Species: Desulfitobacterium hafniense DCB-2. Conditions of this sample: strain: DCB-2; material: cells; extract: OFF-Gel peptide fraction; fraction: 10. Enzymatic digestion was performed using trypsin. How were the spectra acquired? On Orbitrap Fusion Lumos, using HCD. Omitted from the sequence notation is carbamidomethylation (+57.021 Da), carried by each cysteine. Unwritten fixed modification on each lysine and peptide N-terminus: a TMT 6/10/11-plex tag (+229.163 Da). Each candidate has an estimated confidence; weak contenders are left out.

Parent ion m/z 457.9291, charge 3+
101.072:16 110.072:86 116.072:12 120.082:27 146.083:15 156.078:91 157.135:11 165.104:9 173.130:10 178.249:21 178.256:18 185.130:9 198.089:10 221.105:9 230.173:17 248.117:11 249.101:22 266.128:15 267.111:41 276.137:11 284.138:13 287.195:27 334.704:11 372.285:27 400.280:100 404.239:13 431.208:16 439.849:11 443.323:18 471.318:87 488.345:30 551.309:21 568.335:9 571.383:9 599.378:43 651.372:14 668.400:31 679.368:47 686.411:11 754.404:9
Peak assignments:
- 101.072: immonium Q
- 110.072: immonium H
- 120.082: immonium F
- 156.078: y1
- 157.135: internal-LA-28
- 185.130: internal-LA
- 230.173: cleaved tag
- 266.128: y2-18
- 267.111: y2-17
- 276.137: internal-FQ
- 284.138: y2
- 287.195: b1
- 372.285: a2
- 400.280: b2
- 431.208: y3
- 443.323: a3
- 471.318: b3
- 571.383: a4
- 599.378: b4
- 668.400: b5-18
- 686.411: b5
Rank 1: GLAQSAALFQH - near certain, 99%
Molecular formula: C59[13C]4H99N16[15N]O17; Monoisotopic mass: 1370.7509 Da; Share of listed intensity explained: 70%; Cleavages seen: 8 of 10; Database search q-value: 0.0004; Protein's organism: Desulfitobacterium hafniense; Cleavage: one end was not made by the enzyme